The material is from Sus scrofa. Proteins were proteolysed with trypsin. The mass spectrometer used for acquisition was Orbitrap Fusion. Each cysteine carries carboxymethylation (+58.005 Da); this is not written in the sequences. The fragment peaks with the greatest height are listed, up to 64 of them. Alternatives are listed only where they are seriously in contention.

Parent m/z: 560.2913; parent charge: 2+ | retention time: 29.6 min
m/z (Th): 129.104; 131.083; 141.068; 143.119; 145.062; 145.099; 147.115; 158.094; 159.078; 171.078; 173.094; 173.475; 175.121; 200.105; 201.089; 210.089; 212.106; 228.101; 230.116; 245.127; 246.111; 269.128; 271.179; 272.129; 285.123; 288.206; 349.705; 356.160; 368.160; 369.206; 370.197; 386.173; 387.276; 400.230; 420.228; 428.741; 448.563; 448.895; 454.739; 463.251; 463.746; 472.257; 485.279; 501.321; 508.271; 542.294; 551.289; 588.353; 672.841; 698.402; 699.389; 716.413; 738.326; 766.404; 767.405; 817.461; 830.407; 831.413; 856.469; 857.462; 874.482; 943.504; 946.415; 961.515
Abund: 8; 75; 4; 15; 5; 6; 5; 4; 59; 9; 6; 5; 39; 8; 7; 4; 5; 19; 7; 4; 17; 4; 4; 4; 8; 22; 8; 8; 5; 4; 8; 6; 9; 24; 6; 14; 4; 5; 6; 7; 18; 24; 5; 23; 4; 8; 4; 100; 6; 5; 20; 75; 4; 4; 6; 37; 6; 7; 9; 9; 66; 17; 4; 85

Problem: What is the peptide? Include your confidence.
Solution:
1) SASGTQSNVLR | secure

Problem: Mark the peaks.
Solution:
a2 131.08
b2-H2O 141.07
SG internal 145.06
y1-NH3 158.09
b2 159.08
y1 175.12
TQ-H2O internal 212.11
b3-H2O 228.10
TQ internal 230.12
b3 246.11
y2-NH3 271.18
b4-H2O 285.12
y2 288.21
y6-H2O²⁺ 349.71
b5-H2O 386.17
y3 387.28
y7-H2O²⁺ 400.23
y8-H2O²⁺ 428.74
y9-H2O²⁺ 472.26
y4 501.32
y10-NH3²⁺ 508.27
prec-H2O²⁺ 551.29
y5 588.35
y6-H2O 698.40
y6-NH3 699.39
y6 716.41
y7 817.46
y8-H2O 856.47
y8-NH3 857.46
y8 874.48
y9-H2O 943.50
y9 961.52

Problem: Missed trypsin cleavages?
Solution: No.